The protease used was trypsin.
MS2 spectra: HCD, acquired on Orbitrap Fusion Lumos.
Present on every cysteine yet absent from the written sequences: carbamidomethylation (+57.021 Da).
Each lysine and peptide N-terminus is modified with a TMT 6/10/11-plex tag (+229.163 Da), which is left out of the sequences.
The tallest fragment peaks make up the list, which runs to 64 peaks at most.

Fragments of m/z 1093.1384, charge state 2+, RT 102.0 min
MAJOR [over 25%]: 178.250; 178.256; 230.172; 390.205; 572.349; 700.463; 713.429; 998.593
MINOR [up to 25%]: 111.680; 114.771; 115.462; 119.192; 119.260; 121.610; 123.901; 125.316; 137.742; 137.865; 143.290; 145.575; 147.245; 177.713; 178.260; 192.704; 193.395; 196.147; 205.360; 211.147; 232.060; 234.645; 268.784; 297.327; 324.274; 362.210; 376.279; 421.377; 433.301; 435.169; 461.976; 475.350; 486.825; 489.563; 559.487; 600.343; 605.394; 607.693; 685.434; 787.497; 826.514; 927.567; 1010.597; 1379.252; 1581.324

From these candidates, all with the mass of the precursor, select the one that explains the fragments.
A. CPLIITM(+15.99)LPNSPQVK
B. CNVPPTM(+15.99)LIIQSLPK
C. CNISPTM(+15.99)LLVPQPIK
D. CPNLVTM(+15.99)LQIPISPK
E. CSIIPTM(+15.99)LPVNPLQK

It is A, CPLIITM(+15.99)LPNSPQVK.

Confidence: confident, 99%
Peak annotations: 376.279 -> y1; 475.350 -> y2; 700.463 -> y4; 787.497 -> y5; 998.593 -> y7; 390.205 -> b1; 600.343 -> b3; 713.429 -> b4; 826.514 -> b5; 927.567 -> b6; 1010.597 -> b7-CH4SO; 362.210 -> a1; 572.349 -> a3; 685.434 -> a4; 230.172 -> tag ion